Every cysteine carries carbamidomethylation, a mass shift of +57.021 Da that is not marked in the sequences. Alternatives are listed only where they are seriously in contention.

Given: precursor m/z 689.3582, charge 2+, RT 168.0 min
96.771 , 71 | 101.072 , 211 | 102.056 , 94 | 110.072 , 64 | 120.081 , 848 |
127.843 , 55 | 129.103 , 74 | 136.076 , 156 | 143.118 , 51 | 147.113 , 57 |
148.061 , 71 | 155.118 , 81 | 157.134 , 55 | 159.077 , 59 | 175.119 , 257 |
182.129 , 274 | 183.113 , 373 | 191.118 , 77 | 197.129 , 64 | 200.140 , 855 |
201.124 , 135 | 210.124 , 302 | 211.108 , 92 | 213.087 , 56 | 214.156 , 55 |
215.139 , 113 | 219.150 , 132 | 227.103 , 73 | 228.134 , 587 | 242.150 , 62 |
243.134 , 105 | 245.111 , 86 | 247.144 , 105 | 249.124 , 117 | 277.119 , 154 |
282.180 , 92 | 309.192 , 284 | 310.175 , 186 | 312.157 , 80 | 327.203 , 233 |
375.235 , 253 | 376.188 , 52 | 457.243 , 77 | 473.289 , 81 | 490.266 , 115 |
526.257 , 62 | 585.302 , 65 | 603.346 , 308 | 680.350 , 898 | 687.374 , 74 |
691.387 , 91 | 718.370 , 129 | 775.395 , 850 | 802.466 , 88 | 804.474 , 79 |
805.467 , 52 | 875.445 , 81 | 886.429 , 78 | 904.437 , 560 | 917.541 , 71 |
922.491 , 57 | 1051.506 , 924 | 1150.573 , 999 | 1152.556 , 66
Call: QVVFEGDLDSLR - very high, 99%
Mods: none
Chemical formula: C60H96N16O21
Calculated monoisotopic mass: 1376.6936 Da
Bond coverage: 9 of 11
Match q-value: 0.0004
Observed mass: 1376.702 Da
Stretches of unproven order: Q1-V2, S10-L11
Peak annotations: y10 1150.573; y9 1051.506; precursor-H2O 2+ 680.350; a2 200.140; y7 775.395; Imm-F 120.081; b2 228.134; y8 904.437; SL-H2O internal 183.113; y5 603.346; b2-H2O 210.124; b3-H2O 309.192; y1 175.119; y3 375.235; b3 327.203; a1 101.072; b3-NH3 310.175; FE internal 277.119; SL internal 201.124; VF-CO internal 219.150; y6 718.370; FE-CO internal 249.124; y4 490.266; VF internal 247.144; Imm-E 102.056; b2-NH3 211.108; y8-H2O 886.429; b4-NH3 457.243; b5-H2O 585.302; y9 2+ 526.257; VFE internal 376.188

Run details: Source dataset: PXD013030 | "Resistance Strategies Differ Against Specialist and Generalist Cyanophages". The sample: organism: Synechococcus; treatment: cyanophage infection. Protein cleavage by trypsin. MS/MS on Q Exactive, fragmentation by HCD.